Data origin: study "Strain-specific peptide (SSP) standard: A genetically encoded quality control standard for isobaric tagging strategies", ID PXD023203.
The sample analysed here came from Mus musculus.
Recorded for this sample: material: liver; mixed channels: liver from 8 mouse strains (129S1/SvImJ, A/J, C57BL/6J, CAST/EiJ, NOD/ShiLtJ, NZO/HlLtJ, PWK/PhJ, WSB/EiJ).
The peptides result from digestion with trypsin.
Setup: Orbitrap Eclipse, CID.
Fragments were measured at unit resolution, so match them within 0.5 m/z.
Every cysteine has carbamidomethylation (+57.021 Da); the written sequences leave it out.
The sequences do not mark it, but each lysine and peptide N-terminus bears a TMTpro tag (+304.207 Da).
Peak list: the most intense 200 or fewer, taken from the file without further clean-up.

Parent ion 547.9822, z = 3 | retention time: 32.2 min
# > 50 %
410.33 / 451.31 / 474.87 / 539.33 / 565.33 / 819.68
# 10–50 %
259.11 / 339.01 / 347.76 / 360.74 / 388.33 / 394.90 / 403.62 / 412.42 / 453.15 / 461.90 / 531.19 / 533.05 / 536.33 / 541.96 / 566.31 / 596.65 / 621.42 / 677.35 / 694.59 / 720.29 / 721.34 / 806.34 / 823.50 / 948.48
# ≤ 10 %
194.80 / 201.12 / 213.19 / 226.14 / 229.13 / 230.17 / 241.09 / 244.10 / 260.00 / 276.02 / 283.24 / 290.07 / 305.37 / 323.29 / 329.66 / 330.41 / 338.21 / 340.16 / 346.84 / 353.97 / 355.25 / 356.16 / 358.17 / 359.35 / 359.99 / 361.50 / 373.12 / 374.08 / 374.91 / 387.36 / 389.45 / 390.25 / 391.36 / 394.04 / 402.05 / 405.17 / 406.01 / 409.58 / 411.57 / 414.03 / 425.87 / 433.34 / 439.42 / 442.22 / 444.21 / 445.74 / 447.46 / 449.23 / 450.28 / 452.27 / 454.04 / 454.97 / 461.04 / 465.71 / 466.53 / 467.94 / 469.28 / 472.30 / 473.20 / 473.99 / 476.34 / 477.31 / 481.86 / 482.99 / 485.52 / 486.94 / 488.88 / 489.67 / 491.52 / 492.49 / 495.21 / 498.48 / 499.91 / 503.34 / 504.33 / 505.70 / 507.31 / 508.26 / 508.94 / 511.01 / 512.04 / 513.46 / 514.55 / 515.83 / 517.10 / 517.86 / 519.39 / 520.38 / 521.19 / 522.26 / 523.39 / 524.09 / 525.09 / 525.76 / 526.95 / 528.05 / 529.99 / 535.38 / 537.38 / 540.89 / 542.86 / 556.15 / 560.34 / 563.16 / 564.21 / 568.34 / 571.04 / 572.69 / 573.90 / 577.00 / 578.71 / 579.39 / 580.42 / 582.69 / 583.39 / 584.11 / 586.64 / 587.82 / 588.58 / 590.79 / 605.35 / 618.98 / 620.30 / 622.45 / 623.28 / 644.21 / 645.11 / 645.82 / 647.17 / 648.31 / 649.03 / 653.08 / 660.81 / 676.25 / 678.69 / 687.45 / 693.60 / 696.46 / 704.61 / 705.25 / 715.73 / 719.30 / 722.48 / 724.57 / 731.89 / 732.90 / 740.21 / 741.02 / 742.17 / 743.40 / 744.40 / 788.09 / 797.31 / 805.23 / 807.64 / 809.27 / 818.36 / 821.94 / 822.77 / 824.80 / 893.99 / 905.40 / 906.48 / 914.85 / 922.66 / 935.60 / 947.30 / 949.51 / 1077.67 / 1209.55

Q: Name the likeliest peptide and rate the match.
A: TTNVVEENK (0.99)

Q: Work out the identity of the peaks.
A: {"451.31": "y1", "565.33": "y2", "694.59": "y3", "347.76": "y3++", "823.50": "y4", "412.42": "y4++", "461.90": "y5++", "621.42": "b3", "720.29": "b4", "360.74": "b4++", "819.68": "b5", "410.33": "b5++", "948.48": "b6", "474.87": "b6++", "539.33": "b7++", "596.65": "b8++", "677.35": "y3-NH3", "806.34": "y4-NH3", "541.96": "p-H2O+++", "452.27": "y1 isotope", "566.31": "y2 isotope", "622.45": "b3 isotope", "721.34": "b4 isotope", "949.51": "b6 isotope"}

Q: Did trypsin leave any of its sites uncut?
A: There are none.

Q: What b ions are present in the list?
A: b3, b4, b5, b6, b7 and b8.

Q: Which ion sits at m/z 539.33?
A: That's b7++ at m/z 539.33, in other words the first 7 residues (TTNVVEE), charge 2+.

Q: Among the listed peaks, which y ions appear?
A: y1, y2, y3, y4 and y5.